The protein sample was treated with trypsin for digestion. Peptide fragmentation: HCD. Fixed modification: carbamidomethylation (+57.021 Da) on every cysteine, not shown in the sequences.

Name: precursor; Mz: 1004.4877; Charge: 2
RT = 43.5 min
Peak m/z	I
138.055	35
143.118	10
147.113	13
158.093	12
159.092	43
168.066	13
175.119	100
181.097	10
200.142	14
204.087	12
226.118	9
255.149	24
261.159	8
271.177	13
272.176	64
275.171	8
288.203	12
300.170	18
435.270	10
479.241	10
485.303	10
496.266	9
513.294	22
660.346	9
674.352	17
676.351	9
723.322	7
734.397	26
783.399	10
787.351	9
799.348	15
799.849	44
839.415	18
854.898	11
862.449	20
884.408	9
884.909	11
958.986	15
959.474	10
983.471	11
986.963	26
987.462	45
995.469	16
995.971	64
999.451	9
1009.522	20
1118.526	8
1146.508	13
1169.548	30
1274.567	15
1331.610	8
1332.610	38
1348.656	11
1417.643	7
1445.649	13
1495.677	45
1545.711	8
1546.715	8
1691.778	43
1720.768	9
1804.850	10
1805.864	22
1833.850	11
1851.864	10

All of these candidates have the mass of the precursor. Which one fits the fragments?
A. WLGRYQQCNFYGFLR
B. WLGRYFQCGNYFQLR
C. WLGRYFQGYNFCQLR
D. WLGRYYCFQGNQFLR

D

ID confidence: 99%
Fragment annotation: 158.093 [y1-NH3] | 159.092 [imm(W)] | 175.119 [y1] | 261.159 [internal FL] | 271.177 [y2-NH3] | 272.176 [a2] | 288.203 [y2] | 300.170 [b2] | 435.270 [y3] | 496.266 [b4-NH3] | 513.294 [b4] | 660.346 [y5-NH3] | 676.351 [b5] | 723.322 [b11²⁺] | 734.397 [y6] | 787.351 [b12²⁺] | 839.415 [b6] | 854.898 [y13²⁺] | 862.449 [y7] | 995.469 [prec-H2O²⁺] | 995.971 [prec-NH3²⁺] | 999.451 [b7] | 1009.522 [y8] | 1118.526 [a8] | 1146.508 [b8] | 1169.548 [y9] | 1274.567 [b9] | 1331.610 [b10] | 1332.610 [y10] | 1417.643 [a11] | 1445.649 [b11] | 1495.677 [y11] | 1691.778 [y13-NH3] | 1720.768 [b13] | 1804.850 [y14-NH3] | 1805.864 [a14] | 1833.850 [b14]